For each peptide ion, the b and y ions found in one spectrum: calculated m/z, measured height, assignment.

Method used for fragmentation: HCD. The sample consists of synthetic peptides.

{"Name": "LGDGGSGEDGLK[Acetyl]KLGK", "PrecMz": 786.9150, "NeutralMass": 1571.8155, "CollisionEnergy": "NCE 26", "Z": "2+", "peaks": [[147.113, 5, "y1"], [171.113, 6, "b2"], [204.134, 37, "y2"], [317.218, 34, "y3"], [400.183, 5, "b5"], [445.313, 32, "y4"], [587.327, 6, "y11++"], [615.419, 25, "y5"], [615.838, 16, "y12++"], [644.349, 100, "y13++"], [673.279, 8, "b8"], [701.862, 45, "y14++"], [730.373, 56, "y15++"], [785.524, 61, "y7"], [788.306, 45, "b9"], [900.551, 25, "y8"], [1029.594, 6, "y9"], [1086.615, 38, "y10"], [1128.517, 17, "b12"], [1173.647, 26, "y11"], [1230.669, 9, "y12"], [1256.612, 11, "b13"], [1287.690, 6, "y13"], [1369.696, 30, "b14"]]}

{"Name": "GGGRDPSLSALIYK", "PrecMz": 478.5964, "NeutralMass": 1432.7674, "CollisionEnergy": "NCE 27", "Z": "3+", "peaks": [[115.050, 2, "b2"], [147.113, 9, "y1"], [222.104, 4, "b5++"], [268.676, 2, "y4++"], [270.630, 4, "b6++"], [304.194, 1, "y5++"], [310.176, 26, "y2"], [314.146, 13, "b7++"], [328.173, 3, "b4"], [347.710, 7, "y6++"], [370.688, 8, "b8++"], [404.252, 4, "y7++"], [414.204, 6, "b9++"], [423.260, 17, "y3"], [443.200, 20, "b5"], [449.723, 3, "b10++"], [496.295, 7, "y9++"], [506.265, 2, "b11++"], [536.344, 28, "y4"], [540.253, 2, "b6"], [607.381, 29, "y5"], [627.284, 48, "b7"], [660.370, 9, "y12++"], [694.413, 100, "y6"], [740.369, 15, "b8"], [807.497, 20, "y7"], [827.401, 2, "b9"], [894.529, 3, "y8"], [898.438, 3, "b10"], [1011.522, 1, "b11"]]}

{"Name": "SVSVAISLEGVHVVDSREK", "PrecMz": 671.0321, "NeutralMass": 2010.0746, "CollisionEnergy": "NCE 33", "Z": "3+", "peaks": [[147.113, 14, "y1"], [187.108, 68, "b2"], [274.140, 21, "b3"], [444.245, 8, "b5"], [485.259, 12, "y8++"], [519.289, 60, "y4"], [563.304, 20, "y10++"], [627.826, 13, "y11++"], [634.315, 21, "y5"], [684.367, 27, "y12++"], [727.884, 92, "y13++"], [733.384, 22, "y6"], [784.426, 66, "y14++"], [819.944, 100, "y15++"], [832.452, 25, "y7"], [869.478, 21, "y16++"], [912.994, 84, "y17++"], [969.511, 48, "y8"], [1068.580, 8, "y9"], [1125.601, 26, "y10"], [1254.644, 16, "y11"], [1454.760, 12, "y13"]]}

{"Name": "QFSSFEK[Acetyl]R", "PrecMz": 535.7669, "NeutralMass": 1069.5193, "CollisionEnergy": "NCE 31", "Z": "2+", "peaks": [[175.119, 11, "y1"], [276.134, 9, "b2"], [311.171, 8, "y4++"], [345.224, 29, "y2"], [354.687, 4, "y5++"], [363.166, 3, "b3"], [398.203, 3, "y6++"], [474.267, 42, "y3"], [621.336, 46, "y4"], [708.367, 39, "y5"], [795.400, 100, "y6"], [942.468, 12, "y7"]]}

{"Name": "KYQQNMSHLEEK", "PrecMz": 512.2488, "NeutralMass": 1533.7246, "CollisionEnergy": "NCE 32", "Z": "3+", "peaks": [[147.113, 68, "y1"], [276.155, 81, "y2"], [292.166, 22, "b2"], [328.174, 41, "y5++"], [331.666, 15, "b5++"], [371.690, 17, "y6++"], [405.198, 41, "y3"], [420.224, 17, "b3"], [437.210, 10, "y7++"], [440.703, 2, "b7++"], [494.232, 12, "y8++"], [509.232, 85, "b8++"], [518.282, 90, "y4"], [548.283, 20, "b4"], [558.261, 12, "y9++"], [565.774, 27, "b9++"], [622.290, 29, "y10++"], [630.296, 63, "b10++"], [655.341, 78, "y5"], [662.326, 44, "b5"], [694.817, 29, "b11++"], [703.822, 63, "y11++"], [742.373, 100, "y6"], [793.366, 15, "b6"], [873.413, 27, "y7"], [880.398, 32, "b7"], [987.456, 32, "y8"], [1017.457, 12, "b8"], [1115.515, 22, "y9"]]}

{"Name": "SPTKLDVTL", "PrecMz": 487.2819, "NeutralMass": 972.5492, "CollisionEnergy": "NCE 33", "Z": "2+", "peaks": [[132.102, 95, "y1"], [185.092, 32, "b2"], [233.150, 100, "y2"], [286.140, 8, "b3"], [321.676, 9, "b6++"], [371.211, 5, "b7++"], [414.235, 15, "b4"], [421.735, 8, "b8++"], [443.766, 20, "y8++"], [527.319, 17, "b5"], [642.346, 54, "b6"], [688.424, 7, "y6"], [741.414, 71, "b7"], [789.472, 16, "y7"], [842.462, 24, "b8"], [886.524, 2, "y8"]]}

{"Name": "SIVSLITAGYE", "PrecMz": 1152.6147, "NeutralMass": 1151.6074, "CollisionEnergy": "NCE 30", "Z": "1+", "peaks": [[148.060, 21, "y1"], [201.123, 86, "b2"], [300.192, 100, "b3"], [311.124, 28, "y2"], [368.145, 19, "y3"], [387.224, 74, "b4"], [500.308, 79, "b5"], [540.230, 33, "y5"], [613.392, 30, "b6"], [714.440, 23, "b7"]]}

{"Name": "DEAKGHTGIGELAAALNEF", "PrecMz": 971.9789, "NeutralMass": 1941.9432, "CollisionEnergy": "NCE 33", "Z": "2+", "peaks": [[166.086, 20, "y1"], [245.077, 82, "b2"], [295.129, 18, "y2"], [316.114, 23, "b3"], [409.172, 34, "y3"], [444.209, 4, "b4"], [455.225, 7, "b9++"], [483.736, 6, "b10++"], [501.230, 8, "b5"], [522.256, 10, "y4"], [548.257, 81, "b11++"], [593.293, 7, "y5"], [604.799, 66, "b12++"], [638.289, 29, "b6"], [640.318, 96, "b13++"], [664.330, 6, "y6"], [675.836, 100, "b14++"], [711.355, 73, "b15++"], [735.367, 3, "y7"], [739.337, 20, "b7"], [767.897, 15, "b16++"], [796.358, 14, "b8"], [824.918, 9, "b17++"], [889.439, 11, "b18++"], [909.442, 38, "b9"], [966.464, 11, "b10"], [1095.506, 30, "b11"], [1208.591, 18, "b12"], [1279.628, 23, "b13"], [1350.665, 17, "b14"], [1421.702, 14, "b15"]]}